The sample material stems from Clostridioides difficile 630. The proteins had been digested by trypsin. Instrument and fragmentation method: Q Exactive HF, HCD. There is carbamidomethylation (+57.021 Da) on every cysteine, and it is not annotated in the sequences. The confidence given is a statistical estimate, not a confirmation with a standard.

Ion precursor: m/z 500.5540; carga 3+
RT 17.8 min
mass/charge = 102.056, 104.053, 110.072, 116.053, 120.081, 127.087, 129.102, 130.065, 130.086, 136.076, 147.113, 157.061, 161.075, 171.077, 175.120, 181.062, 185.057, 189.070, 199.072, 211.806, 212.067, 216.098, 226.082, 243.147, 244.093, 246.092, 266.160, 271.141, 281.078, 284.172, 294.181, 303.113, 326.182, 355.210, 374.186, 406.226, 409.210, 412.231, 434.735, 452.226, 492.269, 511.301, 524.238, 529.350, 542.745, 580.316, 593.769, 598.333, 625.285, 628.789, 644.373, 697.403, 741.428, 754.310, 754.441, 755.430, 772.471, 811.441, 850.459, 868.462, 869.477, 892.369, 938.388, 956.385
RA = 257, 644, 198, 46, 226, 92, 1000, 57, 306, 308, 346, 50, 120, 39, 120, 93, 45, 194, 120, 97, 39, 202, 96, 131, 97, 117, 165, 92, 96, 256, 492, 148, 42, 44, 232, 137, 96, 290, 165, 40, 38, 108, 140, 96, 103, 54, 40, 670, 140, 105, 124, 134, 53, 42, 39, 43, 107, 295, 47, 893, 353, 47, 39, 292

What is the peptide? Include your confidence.
NEATKSDETDDFK, near certain, 99%

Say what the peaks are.
147.113,y1
294.181,y2
409.210,y3
524.238,y4
625.285,y5
956.385,y8
542.745,y9^2
628.789,y11^2
244.093,b2
129.102,y1-H2O
130.086,y1-NH3
938.388,y8-H2O
226.082,b2-H2O
216.098,a2
102.056,Imm-E
120.081,Imm-F